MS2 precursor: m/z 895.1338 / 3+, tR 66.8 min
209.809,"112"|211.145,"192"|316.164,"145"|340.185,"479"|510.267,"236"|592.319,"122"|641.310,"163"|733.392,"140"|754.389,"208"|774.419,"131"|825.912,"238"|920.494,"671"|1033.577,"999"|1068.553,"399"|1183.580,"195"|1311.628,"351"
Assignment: AAQIAHSIQIPLEQDGGSLLMTFSR, 0.90
Mods: none
Molecular formula: C117H191N33O37S
Calculated monoisotopic mass: 2682.3799 Da
Precursor error: -0.1 ppm
Cleavages seen: 10 of 24
Protein match: Nucleoside-diphosphate-sugar epimerase (CCNA_02942, A0A0H3CAD1)
Location: 195-219
Measured neutral mass: 2682.380 Da
Stretches of unproven order: A1-H6, I8-Q9, P11-E13, G16-L19, T22-R25
Identified fragments: 211.145 internal IP, 340.185 b7²⁺, 510.267 y4, 592.319 b6, 641.310 y5, 754.389 y6, 774.419 b8-H2O, 825.912 y15²⁺, 920.494 b9, 1033.577 b10, 1068.553 y10, 1183.580 y11, 1311.628 y12

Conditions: The sample under study is from Caulobacter vibrioides. Proteolysis: trypsin. MS2 spectra: HCD, acquired on Q Exactive Plus.